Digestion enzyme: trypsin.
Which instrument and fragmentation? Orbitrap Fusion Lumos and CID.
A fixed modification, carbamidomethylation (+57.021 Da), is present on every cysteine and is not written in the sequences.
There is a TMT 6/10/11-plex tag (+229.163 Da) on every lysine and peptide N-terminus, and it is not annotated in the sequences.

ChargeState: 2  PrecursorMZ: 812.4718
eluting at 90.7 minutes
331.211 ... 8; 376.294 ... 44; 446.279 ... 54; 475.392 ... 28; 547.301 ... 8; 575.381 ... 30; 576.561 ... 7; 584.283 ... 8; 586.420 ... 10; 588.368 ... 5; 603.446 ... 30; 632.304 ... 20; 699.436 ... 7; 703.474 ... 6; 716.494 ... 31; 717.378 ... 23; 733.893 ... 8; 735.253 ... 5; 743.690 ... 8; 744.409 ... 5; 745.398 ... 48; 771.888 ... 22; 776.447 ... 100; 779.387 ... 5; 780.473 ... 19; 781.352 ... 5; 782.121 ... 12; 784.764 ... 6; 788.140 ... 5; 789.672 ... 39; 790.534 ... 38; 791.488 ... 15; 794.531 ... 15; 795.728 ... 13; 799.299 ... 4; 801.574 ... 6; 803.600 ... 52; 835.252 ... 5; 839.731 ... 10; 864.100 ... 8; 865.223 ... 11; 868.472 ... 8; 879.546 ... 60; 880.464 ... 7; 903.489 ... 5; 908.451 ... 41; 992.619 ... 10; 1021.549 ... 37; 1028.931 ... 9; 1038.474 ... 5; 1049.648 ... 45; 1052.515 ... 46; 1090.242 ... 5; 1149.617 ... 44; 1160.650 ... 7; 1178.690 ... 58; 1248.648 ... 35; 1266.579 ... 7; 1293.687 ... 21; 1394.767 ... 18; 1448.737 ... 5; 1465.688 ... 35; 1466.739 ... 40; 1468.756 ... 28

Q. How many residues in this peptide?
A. Residues: 10.

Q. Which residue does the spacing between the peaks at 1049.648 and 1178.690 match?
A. It works out to 129.042, which fits glutamate (E) (residue mass 129.043).

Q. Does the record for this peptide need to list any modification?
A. No modification to report.

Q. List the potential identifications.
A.
1) TDEGIYLQVK 0.99

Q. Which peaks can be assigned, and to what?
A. [(331.211, "b1"), (547.301, "a3"), (632.304, "b4"), (699.436, "y4-NH3"), (716.494, "y4"), (745.398, "b5"), (879.546, "y5"), (880.464, "a6"), (908.451, "b6"), (992.619, "y6"), (1021.549, "b7"), (1049.648, "y7"), (1149.617, "b8"), (1160.650, "y8-H2O"), (1178.690, "y8"), (1248.648, "b9"), (1293.687, "y9")]

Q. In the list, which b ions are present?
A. b1, b4, b5, b6, b7, b8 and b9.